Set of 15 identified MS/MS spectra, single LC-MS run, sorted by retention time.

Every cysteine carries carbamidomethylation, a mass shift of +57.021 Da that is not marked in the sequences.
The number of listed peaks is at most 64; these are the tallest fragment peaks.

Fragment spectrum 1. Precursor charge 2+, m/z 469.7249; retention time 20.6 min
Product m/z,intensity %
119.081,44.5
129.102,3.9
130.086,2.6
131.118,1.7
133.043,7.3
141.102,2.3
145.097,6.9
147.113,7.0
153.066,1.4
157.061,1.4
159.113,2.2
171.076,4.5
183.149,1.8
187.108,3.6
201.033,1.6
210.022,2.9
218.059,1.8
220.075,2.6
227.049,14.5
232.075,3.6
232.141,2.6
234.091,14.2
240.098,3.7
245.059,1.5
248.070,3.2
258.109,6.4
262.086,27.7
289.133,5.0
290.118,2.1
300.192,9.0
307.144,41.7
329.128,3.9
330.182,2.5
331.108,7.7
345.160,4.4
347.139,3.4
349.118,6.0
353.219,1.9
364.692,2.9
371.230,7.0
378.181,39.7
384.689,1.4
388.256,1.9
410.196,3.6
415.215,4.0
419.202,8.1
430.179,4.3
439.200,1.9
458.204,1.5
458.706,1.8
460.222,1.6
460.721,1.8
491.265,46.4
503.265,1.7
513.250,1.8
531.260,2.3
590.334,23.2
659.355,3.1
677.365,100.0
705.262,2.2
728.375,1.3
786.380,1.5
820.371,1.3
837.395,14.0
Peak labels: 147.113 [y(1)+], 307.144 [y(2)+], 378.181 [y(3)+], 491.265 [y(4)+], 590.334 [y(5)+], 677.365 [y(6)+], 837.395 [y(7)+], 419.202 [y(7)++], 262.086 [b(2)+], 349.118 [b(3)+], 129.102 [y(1)-H2O+], 130.086 [y(1)-NH3+], 289.133 [y(2)-H2O+], 290.118 [y(2)-NH3+], 659.355 [y(6)-H2O+], 330.182 [y(6)-H2O++], 820.371 [y(7)-NH3+], 410.196 [y(7)-H2O++], 331.108 [b(3)-H2O+], 430.179 [b(4)-H2O+], 234.091 [a(2)+], 460.721 [prec-H2O++], 159.113 [SV-CO internal], 187.108 [SV internal], 220.075 [CS-CO internal], 232.075 [AC internal], 248.070 [CS internal], 300.192 [SVL internal], 329.128 [CSV-H2O internal], 345.160 [LAC internal], 347.139 [CSV internal], 371.230 [SVLA internal], 460.222 [CSVL internal], 133.043 [imm(C(cam))]
Suggested sequence: TCSVLACK - confident
Backbone bonds with an ion: 7 of 7; Residues whose order the peaks leave open: none

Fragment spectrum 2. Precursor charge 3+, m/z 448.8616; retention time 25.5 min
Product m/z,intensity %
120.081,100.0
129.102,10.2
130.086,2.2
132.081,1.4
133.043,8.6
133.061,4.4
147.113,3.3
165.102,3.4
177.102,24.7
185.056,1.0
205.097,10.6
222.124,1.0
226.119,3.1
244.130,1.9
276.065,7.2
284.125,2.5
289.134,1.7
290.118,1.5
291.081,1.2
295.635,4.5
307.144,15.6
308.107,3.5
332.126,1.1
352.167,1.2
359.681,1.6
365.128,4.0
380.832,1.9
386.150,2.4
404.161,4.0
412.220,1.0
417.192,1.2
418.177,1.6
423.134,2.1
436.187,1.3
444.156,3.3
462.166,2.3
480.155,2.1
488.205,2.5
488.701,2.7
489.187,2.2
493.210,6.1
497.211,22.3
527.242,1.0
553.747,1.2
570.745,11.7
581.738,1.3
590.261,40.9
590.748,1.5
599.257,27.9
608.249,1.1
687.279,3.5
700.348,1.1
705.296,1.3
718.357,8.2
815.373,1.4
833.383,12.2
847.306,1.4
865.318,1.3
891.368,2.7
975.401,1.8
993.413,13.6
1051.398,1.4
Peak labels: 147.113 [y(1)+], 307.144 [y(2)+], 436.187 [y(3)+], 493.210 [y(4)+], 590.261 [y(5)+], 295.635 [y(5)++], 718.357 [y(6)+], 359.681 [y(6)++], 833.383 [y(7)+], 417.192 [y(7)++], 993.413 [y(8)+], 497.211 [y(8)++], 570.745 [y(9)++], 380.832 [y(9)+++], 599.257 [y(10)++], 205.097 [b(2)+], 352.167 [b(3)+], 129.102 [y(1)-H2O+], 130.086 [y(1)-NH3+], 289.134 [y(2)-H2O+], 290.118 [y(2)-NH3+], 418.177 [y(3)-H2O+], 700.348 [y(6)-H2O+], 815.373 [y(7)-H2O+], 975.401 [y(8)-H2O+], 488.205 [y(8)-H2O++], 488.701 [y(8)-NH3++], 590.748 [y(10)-NH3++], 177.102 [a(2)+], 244.130 [DK internal], 276.065 [CD internal], 284.125 [PGE internal], 308.107 [FC internal], 365.128 [GFC internal], 404.161 [CDK internal], 412.220 [KPGE internal], 423.134 [FCD internal], 444.156 [PGEC internal], 480.155 [GFCD internal], 120.081 [imm(F)], 133.043 [imm(C(cam))]
Suggested sequence: FGFCDKPGECK - confident
Backbone bonds with an ion: 10 of 10; Residues whose order the peaks leave open: none

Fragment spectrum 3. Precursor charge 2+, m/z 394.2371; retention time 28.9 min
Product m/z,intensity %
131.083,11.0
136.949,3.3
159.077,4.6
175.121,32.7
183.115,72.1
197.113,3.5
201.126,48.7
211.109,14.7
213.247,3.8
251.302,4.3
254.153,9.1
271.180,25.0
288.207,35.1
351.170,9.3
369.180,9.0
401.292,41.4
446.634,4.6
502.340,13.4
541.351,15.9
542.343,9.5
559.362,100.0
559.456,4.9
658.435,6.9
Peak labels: 175.121 [y(1)+], 288.207 [y(2)+], 401.292 [y(3)+], 502.340 [y(4)+], 559.362 [y(5)+], 658.435 [y(6)+], 271.180 [y(2)-NH3+], 541.351 [y(5)-H2O+], 211.109 [b(2)-H2O+], 369.180 [b(4)-H2O+], 201.126 [a(2)+], 131.083 [GT-CO internal], 159.077 [GT internal]
Suggested sequence: EVGTLLR - confident
Backbone bonds with an ion: 6 of 6; Residues whose order the peaks leave open: none

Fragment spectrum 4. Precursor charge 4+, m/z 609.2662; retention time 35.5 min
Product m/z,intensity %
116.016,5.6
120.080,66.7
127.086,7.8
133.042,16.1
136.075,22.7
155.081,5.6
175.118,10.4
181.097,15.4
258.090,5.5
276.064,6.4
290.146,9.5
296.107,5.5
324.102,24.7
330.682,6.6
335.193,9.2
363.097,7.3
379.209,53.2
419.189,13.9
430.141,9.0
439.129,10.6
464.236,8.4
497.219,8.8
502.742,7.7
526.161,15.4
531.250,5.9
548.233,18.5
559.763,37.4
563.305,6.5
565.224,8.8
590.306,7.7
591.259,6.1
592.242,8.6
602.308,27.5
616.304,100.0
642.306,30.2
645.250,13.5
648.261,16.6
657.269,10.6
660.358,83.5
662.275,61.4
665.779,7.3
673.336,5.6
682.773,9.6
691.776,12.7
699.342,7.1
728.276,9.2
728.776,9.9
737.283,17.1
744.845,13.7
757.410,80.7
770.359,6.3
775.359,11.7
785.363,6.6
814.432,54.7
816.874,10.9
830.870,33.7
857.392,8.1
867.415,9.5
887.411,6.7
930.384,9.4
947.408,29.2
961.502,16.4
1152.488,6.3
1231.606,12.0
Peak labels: 335.193 [y(3)+], 464.236 [y(4)+], 563.305 [y(5)+], 660.358 [y(6)+], 330.682 [y(6)++], 757.410 [y(7)+], 379.209 [y(7)++], 814.432 [y(8)+], 961.502 [y(9)+], 324.102 [b(2)+], 439.129 [b(3)+], 526.161 [b(4)+], 565.224 [b(11)++], 657.269 [b(13)++], 737.283 [b(14)++], 648.261 [b(13)-H2O++], 728.276 [b(14)-H2O++], 296.107 [a(2)+], 127.086 [GP-CO internal], 155.081 [GP internal], 276.064 [CD internal], 363.097 [CDS internal], 120.080 [imm(F)], 133.042 [imm(C(cam))], 136.075 [imm(Y)], 728.776 [b(14)-H2O++ iso1]
Suggested sequence: YCDSPSPAHGGPSCFGPPVESTK - confident
Backbone bonds with an ion: 12 of 22; Residues whose order the peaks leave open: Y1-C2, P5-G11, P12-S13, S21-K23

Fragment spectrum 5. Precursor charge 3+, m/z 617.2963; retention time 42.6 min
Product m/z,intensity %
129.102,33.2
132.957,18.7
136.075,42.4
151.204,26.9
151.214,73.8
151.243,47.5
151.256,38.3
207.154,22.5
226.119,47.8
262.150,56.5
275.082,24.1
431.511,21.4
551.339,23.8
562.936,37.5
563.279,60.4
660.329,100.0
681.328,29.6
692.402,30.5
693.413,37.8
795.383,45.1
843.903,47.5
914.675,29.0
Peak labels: 262.150 [y(2)+], 563.279 [y(5)+], 660.329 [y(6)+], 681.328 [y(12)++], 795.383 [y(14)++], 843.903 [y(15)++], 136.075 [imm(Y)]
Suggested sequence: YPDICGLENKPSVDSR - fairly confident
Backbone bonds with an ion: 6 of 15; Residues whose order the peaks leave open: D3-I4, C5-K10, S12-D14, S15-R16

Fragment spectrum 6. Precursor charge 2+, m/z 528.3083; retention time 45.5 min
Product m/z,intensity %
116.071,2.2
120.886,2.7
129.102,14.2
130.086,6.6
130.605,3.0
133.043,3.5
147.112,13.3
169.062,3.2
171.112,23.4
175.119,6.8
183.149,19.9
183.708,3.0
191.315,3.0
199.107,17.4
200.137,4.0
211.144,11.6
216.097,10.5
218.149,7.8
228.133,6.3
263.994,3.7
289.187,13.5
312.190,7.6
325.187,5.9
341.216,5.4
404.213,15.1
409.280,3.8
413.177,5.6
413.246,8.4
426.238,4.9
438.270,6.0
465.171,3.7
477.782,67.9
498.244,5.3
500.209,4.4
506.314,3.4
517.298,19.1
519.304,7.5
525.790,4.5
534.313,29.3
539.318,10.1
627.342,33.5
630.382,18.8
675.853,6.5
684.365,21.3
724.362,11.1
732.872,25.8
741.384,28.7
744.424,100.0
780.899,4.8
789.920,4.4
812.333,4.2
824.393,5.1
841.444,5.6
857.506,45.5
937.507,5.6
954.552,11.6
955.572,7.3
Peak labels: 147.112 [y(1)+], 218.149 [y(2)+], 289.187 [y(3)+], 404.213 [y(4)+], 517.298 [y(5)+], 630.382 [y(6)+], 744.424 [y(7)+], 857.506 [y(8)+], 954.552 [y(9)+], 477.782 [y(9)++], 199.107 [b(2)+], 312.190 [b(3)+], 426.238 [b(4)+], 539.318 [b(5)+], 129.102 [y(1)-H2O+], 130.086 [y(1)-NH3+], 200.137 [y(2)-H2O+], 171.112 [a(2)+], 519.304 [prec-H2O++], 183.149 [PI-CO internal], 211.144 [PI internal], 228.133 [IN internal], 325.187 [PIN internal], 341.216 [INL internal], 438.270 [PINL internal]
Suggested sequence: TPINLIDAAK - confident
Backbone bonds with an ion: 9 of 9; Residues whose order the peaks leave open: none

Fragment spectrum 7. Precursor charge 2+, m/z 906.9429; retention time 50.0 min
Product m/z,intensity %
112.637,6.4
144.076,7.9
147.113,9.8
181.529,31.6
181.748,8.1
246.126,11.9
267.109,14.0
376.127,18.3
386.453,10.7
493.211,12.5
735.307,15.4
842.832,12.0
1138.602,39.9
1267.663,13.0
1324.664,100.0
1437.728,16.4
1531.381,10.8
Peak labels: 147.113 [y(1)+], 1138.602 [y(10)+], 1267.663 [y(11)+], 1324.664 [y(12)+], 376.127 [b(4)+]
Suggested sequence: GASCIGESSQTNTLFIK - fairly confident
Backbone bonds with an ion: 5 of 16; Residues whose order the peaks leave open: G1-C4, S8-I16

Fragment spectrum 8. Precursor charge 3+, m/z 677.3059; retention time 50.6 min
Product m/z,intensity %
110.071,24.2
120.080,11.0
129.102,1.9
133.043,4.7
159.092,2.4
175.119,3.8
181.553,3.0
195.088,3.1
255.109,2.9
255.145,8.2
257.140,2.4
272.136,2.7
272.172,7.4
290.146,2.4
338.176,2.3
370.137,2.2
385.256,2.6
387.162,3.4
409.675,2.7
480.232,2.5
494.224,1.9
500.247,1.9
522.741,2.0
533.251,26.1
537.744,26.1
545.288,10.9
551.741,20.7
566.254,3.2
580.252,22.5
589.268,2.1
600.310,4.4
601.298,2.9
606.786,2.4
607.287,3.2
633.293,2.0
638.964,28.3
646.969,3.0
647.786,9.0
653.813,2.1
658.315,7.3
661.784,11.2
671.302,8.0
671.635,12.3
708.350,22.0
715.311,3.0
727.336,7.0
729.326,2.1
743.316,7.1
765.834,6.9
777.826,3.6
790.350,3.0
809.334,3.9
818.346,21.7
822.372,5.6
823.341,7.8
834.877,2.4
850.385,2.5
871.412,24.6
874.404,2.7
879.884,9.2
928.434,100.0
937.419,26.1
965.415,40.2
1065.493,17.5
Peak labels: 175.119 [y(1)+], 272.172 [y(2)+], 385.256 [y(3)+], 545.288 [y(4)+], 708.350 [y(5)+], 871.412 [y(6)+], 928.434 [y(7)+], 1065.493 [y(8)+], 533.251 [y(8)++], 606.786 [y(9)++], 715.311 [y(11)++], 765.834 [y(12)++], 822.372 [y(13)++], 638.964 [y(15)+++], 272.136 [b(2)+], 387.162 [b(3)+], 500.247 [b(4)+], 601.298 [b(5)+], 658.315 [b(6)+], 818.346 [b(7)+], 409.675 [b(7)++], 965.415 [b(8)+], 551.741 [b(9)++], 580.252 [b(10)++], 661.784 [b(11)++], 743.316 [b(12)++], 255.145 [y(2)-NH3+], 255.109 [b(2)-NH3+], 370.137 [b(3)-NH3+], 790.350 [a(7)+], 937.419 [a(8)+], 671.302 [prec-H2O+++], 671.635 [prec-NH3+++], 195.088 [HG internal], 110.071 [imm(H)], 120.080 [imm(F)], 133.043 [imm(C(cam))], 607.287 [y(9)++ iso1]
Suggested sequence: DRDITGCFHGYYCLPR - confident
Backbone bonds with an ion: 15 of 15; Residues whose order the peaks leave open: none

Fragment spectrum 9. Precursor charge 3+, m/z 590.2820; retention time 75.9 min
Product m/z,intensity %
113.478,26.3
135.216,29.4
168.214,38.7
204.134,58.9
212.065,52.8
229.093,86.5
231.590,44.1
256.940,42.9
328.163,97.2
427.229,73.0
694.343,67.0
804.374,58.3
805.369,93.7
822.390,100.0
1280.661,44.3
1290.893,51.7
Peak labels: 204.134 [y(2)+], 694.343 [y(6)+], 822.390 [y(7)+], 229.093 [b(2)+], 328.163 [b(3)+], 427.229 [b(4)+], 804.374 [y(7)-H2O+], 805.369 [y(7)-NH3+], 212.065 [b(2)-NH3+]
Suggested sequence: NNVVFCNVQEVFDGK - fairly confident
Backbone bonds with an ion: 6 of 14; Residues whose order the peaks leave open: F5-V8, E10-D13, G14-K15

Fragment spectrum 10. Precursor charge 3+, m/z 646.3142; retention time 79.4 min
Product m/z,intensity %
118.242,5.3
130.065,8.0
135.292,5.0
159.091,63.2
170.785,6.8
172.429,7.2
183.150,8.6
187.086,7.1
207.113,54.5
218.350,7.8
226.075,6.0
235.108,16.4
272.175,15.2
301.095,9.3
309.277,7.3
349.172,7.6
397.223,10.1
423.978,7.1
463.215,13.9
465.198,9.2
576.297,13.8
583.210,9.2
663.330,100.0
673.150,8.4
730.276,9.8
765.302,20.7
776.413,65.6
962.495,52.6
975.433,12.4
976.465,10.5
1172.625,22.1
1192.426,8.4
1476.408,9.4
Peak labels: 349.172 [y(3)+], 463.215 [y(4)+], 576.297 [y(5)+], 663.330 [y(6)+], 776.413 [y(7)+], 962.495 [y(8)+], 1172.625 [y(10)+], 235.108 [b(2)+], 465.198 [b(4)+], 765.302 [b(7)+], 975.433 [b(9)+], 207.113 [a(2)+], 397.223 [PLW internal], 159.091 [imm(W)]
Suggested sequence: SFETGNEPLWISLNSDK - confident
Backbone bonds with an ion: 9 of 16; Residues whose order the peaks leave open: S1-F2, E3-T4, G5-E7, P8-L9, S15-K17

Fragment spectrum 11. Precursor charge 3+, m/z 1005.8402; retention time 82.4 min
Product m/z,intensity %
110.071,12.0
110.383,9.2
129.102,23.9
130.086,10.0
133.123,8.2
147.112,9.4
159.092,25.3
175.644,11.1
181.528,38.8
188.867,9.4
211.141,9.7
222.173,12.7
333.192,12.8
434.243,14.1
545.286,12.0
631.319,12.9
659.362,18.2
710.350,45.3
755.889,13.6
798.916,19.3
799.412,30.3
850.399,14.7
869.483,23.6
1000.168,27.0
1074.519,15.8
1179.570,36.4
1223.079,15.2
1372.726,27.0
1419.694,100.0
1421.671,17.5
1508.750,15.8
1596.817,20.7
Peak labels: 147.112 [y(1)+], 333.192 [y(2)+], 434.243 [y(3)+], 850.399 [y(6)+], 1419.694 [y(11)+], 710.350 [y(11)++], 659.362 [b(6)+], 869.483 [b(8)+], 1372.726 [b(13)+], 1596.817 [b(15)+], 798.916 [b(15)++], 129.102 [y(1)-H2O+], 130.086 [y(1)-NH3+], 1000.168 [prec-NH3+++], 110.071 [imm(H)], 159.092 [imm(W)], 799.412 [b(15)++ iso1]
Suggested sequence: KLCGLSPLPSTFAHSPPVEFTWETWK - fairly confident
Backbone bonds with an ion: 8 of 25; Residues whose order the peaks leave open: K1-S6, P7-L8, P9-A13, H14-S15, P16-F20, T21-E23

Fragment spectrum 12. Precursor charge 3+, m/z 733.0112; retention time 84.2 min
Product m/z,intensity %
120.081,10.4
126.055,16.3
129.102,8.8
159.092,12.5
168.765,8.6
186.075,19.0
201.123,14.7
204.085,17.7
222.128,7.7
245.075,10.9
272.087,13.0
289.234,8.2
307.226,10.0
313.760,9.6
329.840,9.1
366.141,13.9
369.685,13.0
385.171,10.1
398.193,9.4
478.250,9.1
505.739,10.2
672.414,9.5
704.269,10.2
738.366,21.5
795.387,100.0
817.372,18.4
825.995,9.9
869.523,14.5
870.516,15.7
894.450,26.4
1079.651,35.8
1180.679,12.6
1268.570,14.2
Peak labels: 478.250 [y(4)+], 738.366 [y(6)+], 369.685 [y(6)++], 795.387 [y(7)+], 398.193 [y(7)++], 894.450 [y(8)+], 201.123 [b(2)+], 817.372 [b(7)+], 129.102 [y(1)-H2O+], 245.075 [DE internal], 159.092 [imm(W)]
Suggested sequence: LSEVSDWIDEEVGPYTETK - fairly confident
Backbone bonds with an ion: 6 of 18; Residues whose order the peaks leave open: L1-S2, E3-W7, I8-E11, P14-Y15, T16-K19

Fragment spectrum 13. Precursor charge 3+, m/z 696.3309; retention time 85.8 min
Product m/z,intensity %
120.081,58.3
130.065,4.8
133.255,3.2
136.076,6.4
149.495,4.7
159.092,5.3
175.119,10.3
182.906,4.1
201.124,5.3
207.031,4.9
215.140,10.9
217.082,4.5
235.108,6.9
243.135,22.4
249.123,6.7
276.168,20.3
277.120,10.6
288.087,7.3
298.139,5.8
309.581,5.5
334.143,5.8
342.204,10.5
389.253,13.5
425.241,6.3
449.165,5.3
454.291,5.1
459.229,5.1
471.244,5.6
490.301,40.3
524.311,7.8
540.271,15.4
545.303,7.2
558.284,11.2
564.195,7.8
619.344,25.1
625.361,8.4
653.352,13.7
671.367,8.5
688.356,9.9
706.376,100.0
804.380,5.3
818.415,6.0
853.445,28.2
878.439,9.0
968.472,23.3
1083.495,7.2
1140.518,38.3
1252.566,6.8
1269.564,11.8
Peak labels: 175.119 [y(1)+], 276.168 [y(2)+], 389.253 [y(3)+], 490.301 [y(4)+], 619.344 [y(5)+], 706.376 [y(6)+], 853.445 [y(7)+], 968.472 [y(8)+], 1083.495 [y(9)+], 1140.518 [y(10)+], 1269.564 [y(11)+], 243.135 [b(2)+], 342.204 [b(3)+], 471.244 [b(4)+], 558.284 [b(5)+], 671.367 [b(6)+], 540.271 [b(5)-H2O+], 653.352 [b(6)-H2O+], 215.140 [a(2)+], 201.124 [SI internal], 217.082 [ES internal], 235.108 [FS internal], 249.123 [FE-CO internal], 277.120 [FE internal], 334.143 [FEG internal], 120.081 [imm(F)]
Suggested sequence: IEVESIFEGDDFSETLTR - confident
Backbone bonds with an ion: 16 of 17; Residues whose order the peaks leave open: I1-E2

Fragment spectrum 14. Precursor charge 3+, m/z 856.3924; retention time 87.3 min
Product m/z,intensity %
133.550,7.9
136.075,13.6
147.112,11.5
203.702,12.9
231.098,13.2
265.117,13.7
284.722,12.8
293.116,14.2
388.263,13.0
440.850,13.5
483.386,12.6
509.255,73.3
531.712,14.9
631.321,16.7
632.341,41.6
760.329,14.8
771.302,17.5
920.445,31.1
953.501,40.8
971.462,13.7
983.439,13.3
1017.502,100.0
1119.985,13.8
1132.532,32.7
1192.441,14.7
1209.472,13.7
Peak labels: 147.112 [y(1)+], 632.341 [y(5)+], 920.445 [y(8)+], 1017.502 [y(9)+], 509.255 [y(9)++], 1132.532 [y(10)+], 293.116 [b(2)+], 1209.472 [b(9)+], 953.501 [y(9)-CH4SO+], 1192.441 [b(9)-NH3+], 265.117 [a(2)+], 231.098 [TE internal], 136.075 [imm(Y)]
Suggested sequence: YEDFNFYTEILDPSSNPM[+15.9949]IQK - fairly confident
Backbone bonds with an ion: 7 of 20; Residues whose order the peaks leave open: Y1-E2, D3-E9, S14-N16, P17-Q20

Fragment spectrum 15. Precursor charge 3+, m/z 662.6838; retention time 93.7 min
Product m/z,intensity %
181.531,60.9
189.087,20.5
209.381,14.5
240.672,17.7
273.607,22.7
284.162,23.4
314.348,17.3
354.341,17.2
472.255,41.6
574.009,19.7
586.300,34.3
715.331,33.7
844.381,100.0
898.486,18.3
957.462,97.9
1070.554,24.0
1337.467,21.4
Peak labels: 472.255 [y(4)+], 586.300 [y(5)+], 715.331 [y(6)+], 844.381 [y(7)+], 957.462 [y(8)+], 1070.554 [y(9)+], 189.087 [b(2)+], 284.162 [b(3)-H2O+], 898.486 [b(9)-H2O+]
Suggested sequence: TSIADTIITIIEENPEAR - fairly confident
Backbone bonds with an ion: 7 of 17; Residues whose order the peaks leave open: T1-S2, I3-T9, P15-R18

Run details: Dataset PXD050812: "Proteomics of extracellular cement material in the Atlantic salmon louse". Sample origin: Lepeophtheirus salmonis. The study characterises major vault protein paralogues in the salmon louse and their expression across tissues. A single gel band at about 100 kDa from cement of adult female lice was analysed by proteomics to identify the protein. Sample conditions: material: cement (egg string material); time: adult female; extract: SDS-PAGE gel band at 100 kDa. Digest: trypsin. Run on Orbitrap Eclipse, fragmented with HCD.